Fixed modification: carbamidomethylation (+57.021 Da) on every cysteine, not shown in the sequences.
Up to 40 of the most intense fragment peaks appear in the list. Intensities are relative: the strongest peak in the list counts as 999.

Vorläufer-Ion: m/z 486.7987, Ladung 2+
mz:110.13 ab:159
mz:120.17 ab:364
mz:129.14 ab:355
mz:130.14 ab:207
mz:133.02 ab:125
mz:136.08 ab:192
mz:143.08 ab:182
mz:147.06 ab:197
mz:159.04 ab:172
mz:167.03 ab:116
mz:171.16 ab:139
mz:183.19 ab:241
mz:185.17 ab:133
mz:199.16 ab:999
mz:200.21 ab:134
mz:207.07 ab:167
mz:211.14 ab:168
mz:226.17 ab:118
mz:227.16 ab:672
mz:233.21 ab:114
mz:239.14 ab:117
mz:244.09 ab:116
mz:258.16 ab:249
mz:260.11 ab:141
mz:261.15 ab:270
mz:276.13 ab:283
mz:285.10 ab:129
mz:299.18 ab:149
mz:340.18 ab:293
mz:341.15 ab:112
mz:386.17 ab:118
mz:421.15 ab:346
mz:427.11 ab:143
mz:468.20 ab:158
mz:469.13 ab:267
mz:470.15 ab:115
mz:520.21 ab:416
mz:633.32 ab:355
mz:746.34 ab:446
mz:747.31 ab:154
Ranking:
1. LLLIVCNK - 0.99
Modified residues: only the fixed ones; Theoretical neutral mass: 971.5838 Da
Assigned peaks: 147.06 y1; 261.15 y2; 421.15 y3; 520.21 y4; 633.32 y5; 746.34 y6; 227.16 b2; 340.18 b3; 129.14 y1-H2O; 244.09 y2-NH3; 199.16 a2; 747.31 y6 13C

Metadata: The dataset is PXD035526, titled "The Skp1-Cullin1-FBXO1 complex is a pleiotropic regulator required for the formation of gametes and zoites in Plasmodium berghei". Organism of origin: Plasmodium berghei anka. Sample details: strain: ANKA; extract: anti-HA co-immunoprecipitation. The fragment scans are low resolution (about ±0.5 m/z).